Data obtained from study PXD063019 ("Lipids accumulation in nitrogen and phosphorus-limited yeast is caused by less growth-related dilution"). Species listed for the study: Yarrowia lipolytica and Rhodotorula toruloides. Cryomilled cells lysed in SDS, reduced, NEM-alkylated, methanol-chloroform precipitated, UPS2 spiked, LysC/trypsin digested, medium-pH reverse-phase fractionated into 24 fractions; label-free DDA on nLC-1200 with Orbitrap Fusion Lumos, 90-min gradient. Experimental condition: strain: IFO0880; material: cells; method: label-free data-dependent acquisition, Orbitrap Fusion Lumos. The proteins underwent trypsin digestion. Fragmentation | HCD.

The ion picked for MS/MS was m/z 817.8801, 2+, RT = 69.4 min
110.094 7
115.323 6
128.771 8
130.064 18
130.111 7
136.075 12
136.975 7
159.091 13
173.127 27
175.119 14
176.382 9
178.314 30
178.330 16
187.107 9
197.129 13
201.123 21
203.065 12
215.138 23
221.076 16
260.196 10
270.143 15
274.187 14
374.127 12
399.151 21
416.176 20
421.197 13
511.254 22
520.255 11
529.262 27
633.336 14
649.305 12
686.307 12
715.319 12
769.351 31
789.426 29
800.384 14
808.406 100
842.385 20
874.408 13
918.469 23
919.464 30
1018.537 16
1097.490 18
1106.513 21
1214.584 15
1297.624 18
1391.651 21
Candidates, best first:
1. QTGEIPSEWSVTVDS - fairly confident
Modifications: none | Formula: C70H107N17O28 | Monoisotopic mass: 1633.7471 Da | Mass error: -0.9 ppm | Matched intensity: 29% | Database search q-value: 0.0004 | Observed mass: 1633.746 Da
Peak assignments:
y2 221.076
y4 421.197
y5 520.255
y10 1106.513
b4 416.176
b5 529.262
b8 842.385
b11 1214.584
y2-18 203.065
b4-17 399.151
b5-18 511.254
b10-18 1097.490
b12-18 1297.624
imm(W) 159.091